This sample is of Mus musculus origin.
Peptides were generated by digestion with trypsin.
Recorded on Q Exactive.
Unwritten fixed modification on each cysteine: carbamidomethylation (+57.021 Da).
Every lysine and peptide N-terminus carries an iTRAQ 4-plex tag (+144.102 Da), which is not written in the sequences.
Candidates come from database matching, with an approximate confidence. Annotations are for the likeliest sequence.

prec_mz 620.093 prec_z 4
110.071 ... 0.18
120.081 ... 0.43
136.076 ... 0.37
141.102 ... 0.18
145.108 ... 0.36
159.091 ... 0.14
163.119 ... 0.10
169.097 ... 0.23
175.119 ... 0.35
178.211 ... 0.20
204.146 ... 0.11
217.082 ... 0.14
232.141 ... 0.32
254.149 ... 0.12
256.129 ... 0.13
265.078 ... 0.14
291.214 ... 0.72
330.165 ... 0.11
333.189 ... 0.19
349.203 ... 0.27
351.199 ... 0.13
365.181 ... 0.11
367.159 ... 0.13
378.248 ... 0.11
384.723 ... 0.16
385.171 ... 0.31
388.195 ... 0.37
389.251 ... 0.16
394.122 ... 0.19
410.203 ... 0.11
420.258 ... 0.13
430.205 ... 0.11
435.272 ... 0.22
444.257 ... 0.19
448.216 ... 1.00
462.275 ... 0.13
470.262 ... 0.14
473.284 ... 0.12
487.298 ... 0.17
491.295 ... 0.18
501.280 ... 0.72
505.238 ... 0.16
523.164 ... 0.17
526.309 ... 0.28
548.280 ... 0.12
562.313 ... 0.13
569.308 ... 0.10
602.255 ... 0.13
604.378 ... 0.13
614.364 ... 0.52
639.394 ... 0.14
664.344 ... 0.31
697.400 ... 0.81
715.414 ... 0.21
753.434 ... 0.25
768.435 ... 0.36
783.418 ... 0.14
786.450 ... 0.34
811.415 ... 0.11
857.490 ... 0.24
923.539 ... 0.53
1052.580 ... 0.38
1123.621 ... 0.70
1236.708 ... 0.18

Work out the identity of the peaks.
y1: 175.12
y3: 389.25
y4: 526.31
y5: 639.39
y6: 753.43
y8: 923.54
y8^2: 462.28
y9: 1052.58
y10: 1123.62
y10^2: 562.31
y11: 1236.71
y20^3: 697.40
b2: 388.20
b3: 501.28
b4: 614.36
b5: 715.41
b6: 786.45
b7: 857.49
b6-H2O: 768.44
a3: 473.28
internal AP-CO: 141.10
internal AP: 169.10
internal SE: 217.08
internal PAS: 256.13
internal SEI: 330.17
internal PASE: 385.17
imm H: 110.07
whole tag: 145.11

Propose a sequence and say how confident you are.
QDLLTAAPASEIAEGLNLHTIR, probability 0.99

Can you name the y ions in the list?
y1, y3, y4, y5, y6, y8, y9, y10, y11 and y20.

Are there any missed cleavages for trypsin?
Missed cleavages: none.